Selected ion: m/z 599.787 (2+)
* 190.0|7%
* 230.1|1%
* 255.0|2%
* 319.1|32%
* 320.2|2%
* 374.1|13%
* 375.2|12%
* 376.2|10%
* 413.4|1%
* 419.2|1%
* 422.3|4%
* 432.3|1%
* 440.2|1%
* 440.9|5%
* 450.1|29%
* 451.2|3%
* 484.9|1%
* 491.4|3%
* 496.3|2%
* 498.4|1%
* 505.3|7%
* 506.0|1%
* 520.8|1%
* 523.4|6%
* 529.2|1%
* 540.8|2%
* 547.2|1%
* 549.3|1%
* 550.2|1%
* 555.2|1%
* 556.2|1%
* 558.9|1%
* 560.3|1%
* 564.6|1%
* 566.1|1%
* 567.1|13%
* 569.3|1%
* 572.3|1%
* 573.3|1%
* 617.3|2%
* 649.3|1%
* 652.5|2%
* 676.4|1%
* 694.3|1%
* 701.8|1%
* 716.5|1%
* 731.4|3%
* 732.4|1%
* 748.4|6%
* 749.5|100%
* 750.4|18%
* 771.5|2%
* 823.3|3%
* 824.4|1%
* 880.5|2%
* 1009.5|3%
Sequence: [Acetyl]-M[Oxidation]EMPEFK[TMT6plex]
P(correct): 99%
Modifications: acetylation on the N-terminus, oxidation on M1 and a TMT 6/10/11-plex tag on K7
Molecular formula: C50[13C]4H84N9[15N]O16S2
Calculated monoisotopic mass: 1197.5613 Da
Explained intensity: 69%
Bond coverage: 5 of 6
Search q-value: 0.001
Interpreted peaks:
mz,ion
376.2,y_1
523.4,y_2
749.5,y_4
440.9,y_5 2+
1009.5,y_6
190.0,b_1
319.1,b_2
450.1,b_3
823.3,b_6
731.4,y_4-H2O
496.3,y_6-H2O 2+
422.3,a_3
451.2,b_3 isotope
750.4,y_4 isotope
824.4,b_6 isotope

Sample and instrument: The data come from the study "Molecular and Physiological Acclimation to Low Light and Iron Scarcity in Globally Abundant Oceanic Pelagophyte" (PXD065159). Species of origin: Pelagomonas calceolata. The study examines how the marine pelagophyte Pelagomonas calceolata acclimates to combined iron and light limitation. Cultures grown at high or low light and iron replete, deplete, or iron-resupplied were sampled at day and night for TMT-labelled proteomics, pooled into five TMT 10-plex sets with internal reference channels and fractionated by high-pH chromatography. Cell pellets lysed, proteins reduced, alkylated, trypsin digested, C18 desalted, TMT10plex labelled with pooled reference channels, five sets fractionated by high-pH C18 and analysed on an LTQ Orbitrap Velos. The sample: strain: CCMP1756; material: cells; medium: Aquil synthetic seawater; mixed conditions: iron replete, deplete and resupply at high and low light, day and night, plus pooled reference; fraction: 10. Digested with trypsin. Tandem mass spectra were obtained on LTQ Orbitrap Velos by means of CID fragmentation. Low-resolution MS/MS; allow 0.5 m/z on fragment masses.